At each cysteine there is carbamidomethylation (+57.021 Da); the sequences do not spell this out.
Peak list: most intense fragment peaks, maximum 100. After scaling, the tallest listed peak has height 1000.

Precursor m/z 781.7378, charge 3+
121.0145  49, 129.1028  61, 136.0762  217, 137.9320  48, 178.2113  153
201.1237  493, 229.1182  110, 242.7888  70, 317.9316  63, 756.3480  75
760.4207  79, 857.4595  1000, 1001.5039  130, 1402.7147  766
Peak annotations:
760.42: y6
857.46: y7 +P
1402.71: y12
1001.50: y17 2+
229.12: b2 +EV
201.12: a2
136.08: imm Y
Likeliest peptide: EVLDQIDKPGDLYPNFINPR
Est. probability: 90%
Modified residues: none | Molecular formula: C106H163N27O33 | Intensity explained: 84% | Bond coverage: 5 of 19 | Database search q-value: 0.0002 | Neutral mass: 2342.192 Da | Order not fixed by the main ion series: E1-V2, D4-K8, P9-Y13, N15-R20

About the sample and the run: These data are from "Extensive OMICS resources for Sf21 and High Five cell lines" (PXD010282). The study's record names Spodoptera frugiperda and Trichoplusia ni. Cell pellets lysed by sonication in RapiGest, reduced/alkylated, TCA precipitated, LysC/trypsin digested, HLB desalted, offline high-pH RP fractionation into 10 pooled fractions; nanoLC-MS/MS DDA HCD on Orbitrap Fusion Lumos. Recorded for this sample: strain: High Five; material: cells; extract: tryptic peptides, high pH reversed-phase prefractionated; method: MaxQuant Andromeda peak list, HCD FTMS. The peptides come from proteins digested with trypsin. The peak lists were processed by MaxQuant, which moves fragments of known charge to their 1+ m/z.